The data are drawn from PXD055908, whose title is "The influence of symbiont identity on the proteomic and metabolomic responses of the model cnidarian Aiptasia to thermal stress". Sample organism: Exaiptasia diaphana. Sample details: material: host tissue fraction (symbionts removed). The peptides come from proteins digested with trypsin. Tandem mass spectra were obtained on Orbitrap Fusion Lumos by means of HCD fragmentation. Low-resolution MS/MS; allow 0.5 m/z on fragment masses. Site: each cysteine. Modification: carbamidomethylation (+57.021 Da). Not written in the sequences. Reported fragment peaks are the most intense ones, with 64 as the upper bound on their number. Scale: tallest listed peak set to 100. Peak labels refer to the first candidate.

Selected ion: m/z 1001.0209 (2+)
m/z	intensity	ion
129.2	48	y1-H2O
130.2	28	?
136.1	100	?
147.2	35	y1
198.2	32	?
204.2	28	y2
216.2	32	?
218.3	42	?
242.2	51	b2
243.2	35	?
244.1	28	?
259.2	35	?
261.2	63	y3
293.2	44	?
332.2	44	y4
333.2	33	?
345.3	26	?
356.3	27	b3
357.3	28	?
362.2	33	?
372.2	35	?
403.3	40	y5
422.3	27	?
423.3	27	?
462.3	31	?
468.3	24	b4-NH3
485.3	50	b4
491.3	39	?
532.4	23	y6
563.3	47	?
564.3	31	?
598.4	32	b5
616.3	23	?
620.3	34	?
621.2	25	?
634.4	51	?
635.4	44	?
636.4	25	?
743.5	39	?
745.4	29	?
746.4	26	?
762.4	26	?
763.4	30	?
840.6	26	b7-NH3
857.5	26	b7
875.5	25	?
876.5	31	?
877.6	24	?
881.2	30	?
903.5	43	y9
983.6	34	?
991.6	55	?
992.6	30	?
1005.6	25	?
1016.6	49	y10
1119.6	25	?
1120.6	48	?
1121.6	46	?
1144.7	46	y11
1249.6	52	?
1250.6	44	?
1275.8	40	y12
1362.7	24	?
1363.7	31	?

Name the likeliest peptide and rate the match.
{"IQNELQMKIEELEAAGGK": "firm"}

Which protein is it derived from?
Myosin heavy chain (A0A913XA98), residues 1775 to 1792 (other genes whose proteins hold it: 1).

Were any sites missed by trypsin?
1 in total, after K8.

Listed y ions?
y1, y2, y3, y4, y5, y6, y9, y10, y11 and y12.

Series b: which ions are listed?
b2, b3, b4, b5 and b7.